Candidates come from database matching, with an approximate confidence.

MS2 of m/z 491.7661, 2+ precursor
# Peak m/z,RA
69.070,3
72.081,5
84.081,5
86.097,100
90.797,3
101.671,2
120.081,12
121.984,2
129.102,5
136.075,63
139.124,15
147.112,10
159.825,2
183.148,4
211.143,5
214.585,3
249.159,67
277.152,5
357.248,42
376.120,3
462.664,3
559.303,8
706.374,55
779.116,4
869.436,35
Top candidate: IYFSDPIK (prob. 99%)
Mods: none; Chemical formula: C48H71N9O13; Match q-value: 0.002; Measured neutral mass: 981.518 Da
Labelled peaks: {"immonium K-NH3": 84.081, "immonium L/I": 86.097, "immonium F": 120.081, "y(1)-H2O": 129.102, "immonium Y": 136.075, "y(1)": 147.112, "int. PI-CO": 183.148, "int. PI": 211.143, "a(2)": 249.159, "b(2)": 277.152, "y(3)": 357.248, "y(5)": 559.303, "y(6)": 706.374, "y(7)": 869.436}

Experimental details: The sample originates from Paramecium tetraurelia. Digestion of the proteins employed trypsin. The mass spectrometer was timsTOF Pro 2.